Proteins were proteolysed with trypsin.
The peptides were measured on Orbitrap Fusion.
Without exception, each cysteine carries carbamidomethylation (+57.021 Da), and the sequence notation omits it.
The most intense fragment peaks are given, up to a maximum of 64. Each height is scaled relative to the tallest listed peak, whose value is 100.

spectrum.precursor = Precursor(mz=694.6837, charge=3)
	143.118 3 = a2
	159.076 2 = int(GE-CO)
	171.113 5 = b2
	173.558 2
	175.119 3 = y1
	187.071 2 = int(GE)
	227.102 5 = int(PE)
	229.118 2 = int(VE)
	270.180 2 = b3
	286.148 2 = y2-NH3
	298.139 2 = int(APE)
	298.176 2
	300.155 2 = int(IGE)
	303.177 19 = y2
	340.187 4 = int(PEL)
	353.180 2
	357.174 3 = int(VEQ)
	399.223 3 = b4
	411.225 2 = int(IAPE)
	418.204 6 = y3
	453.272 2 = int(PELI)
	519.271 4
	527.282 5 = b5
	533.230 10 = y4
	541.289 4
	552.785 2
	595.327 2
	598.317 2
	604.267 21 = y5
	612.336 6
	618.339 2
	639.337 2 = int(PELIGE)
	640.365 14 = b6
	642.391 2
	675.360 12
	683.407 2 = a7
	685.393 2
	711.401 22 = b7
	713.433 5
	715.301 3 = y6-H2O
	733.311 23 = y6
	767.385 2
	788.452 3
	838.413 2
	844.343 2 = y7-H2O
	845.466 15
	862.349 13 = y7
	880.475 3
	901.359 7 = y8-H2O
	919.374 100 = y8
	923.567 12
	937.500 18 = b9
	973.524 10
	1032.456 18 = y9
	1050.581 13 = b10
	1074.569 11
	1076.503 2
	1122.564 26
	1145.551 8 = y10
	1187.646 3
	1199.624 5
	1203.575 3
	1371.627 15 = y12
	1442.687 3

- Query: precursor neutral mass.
  Neutral mass: 2081.029 Da; formula: (m/z − 1.00728) × 3.

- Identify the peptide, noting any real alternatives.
  AVVEQIAPELIGEEADDQR
Assignment confidence: near certain